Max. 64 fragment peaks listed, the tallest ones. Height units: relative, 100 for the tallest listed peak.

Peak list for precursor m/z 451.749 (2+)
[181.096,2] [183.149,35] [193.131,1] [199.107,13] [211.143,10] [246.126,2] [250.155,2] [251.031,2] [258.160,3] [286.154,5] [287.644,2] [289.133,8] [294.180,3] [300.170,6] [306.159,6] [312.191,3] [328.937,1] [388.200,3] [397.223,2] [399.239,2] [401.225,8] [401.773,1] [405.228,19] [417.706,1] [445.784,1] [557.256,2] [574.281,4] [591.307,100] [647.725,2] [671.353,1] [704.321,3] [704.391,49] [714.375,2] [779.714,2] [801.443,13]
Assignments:
y2+	306.159
y3+	405.228
y4+	591.307
y5+	704.391
y6+	801.443
y6++	401.225
b2+	199.107
b3+	312.191
y2-NH3+	289.133
y3-NH3+	388.200
y4-NH3+	574.281
y4-NH3++	287.644
b2-H2O+	181.096
b3-H2O+	294.180
internal-PI-CO	183.149
internal-PI	211.143
internal-WV-CO	258.160
internal-WV	286.154
internal-IW	300.170
internal-PIW	397.223
internal-IWV	399.239
Putative peptide: TPIWVMR, firm
Modifications: none
Share of listed intensity explained: 93%
Bonds covered: 5 of 6
Source protein: Uroporphyrinogen decarboxylase (hemE, Q8KAW2)
Protein positions: 19-25
Order not fixed by the main ion series: M6-R7

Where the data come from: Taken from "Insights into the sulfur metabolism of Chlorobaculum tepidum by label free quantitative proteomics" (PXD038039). This sample is of Chlorobaculum tepidum TLS origin. Digestion of the proteins employed trypsin. Ion dissociation was performed by HCD.